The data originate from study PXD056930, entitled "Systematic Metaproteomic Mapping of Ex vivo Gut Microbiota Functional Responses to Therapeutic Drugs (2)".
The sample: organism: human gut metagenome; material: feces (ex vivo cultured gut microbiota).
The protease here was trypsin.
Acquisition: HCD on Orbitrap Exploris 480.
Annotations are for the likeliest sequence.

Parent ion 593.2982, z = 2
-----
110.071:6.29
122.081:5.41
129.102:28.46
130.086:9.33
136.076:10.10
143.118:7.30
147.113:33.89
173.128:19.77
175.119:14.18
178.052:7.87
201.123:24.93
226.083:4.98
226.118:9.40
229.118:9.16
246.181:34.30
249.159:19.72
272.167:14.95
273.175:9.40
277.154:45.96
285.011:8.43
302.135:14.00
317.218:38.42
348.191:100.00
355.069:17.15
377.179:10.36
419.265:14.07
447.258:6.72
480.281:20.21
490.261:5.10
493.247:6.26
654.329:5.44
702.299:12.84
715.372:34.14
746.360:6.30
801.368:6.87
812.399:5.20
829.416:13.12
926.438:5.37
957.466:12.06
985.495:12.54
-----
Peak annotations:
| m/z | ion |
|---|---|
| 175.119 | y1 +R |
| 377.179 | y3 +SD |
| 490.261 | y4 +I |
| 715.372 | y6 +PQ |
| 829.416 | y7 +N |
| 957.466 | y8 +Q |
| 229.118 | b2 +VE |
| 201.123 | a2 |
Likeliest peptide: VEQNPQISDR
Match confidence: confident, 99%
Could also be: none
Mods: none | Molecular formula: C48H80N16O19 | Precursor error: +2.8 ppm | Share of listed intensity explained: 18% | Backbone bonds with an ion: 6 of 9 | Measured neutral mass: 1184.582 Da | Peptide ends: one end was not made by the enzyme | Order not shown by the fragments: V1-E2, P5-Q6, S8-D9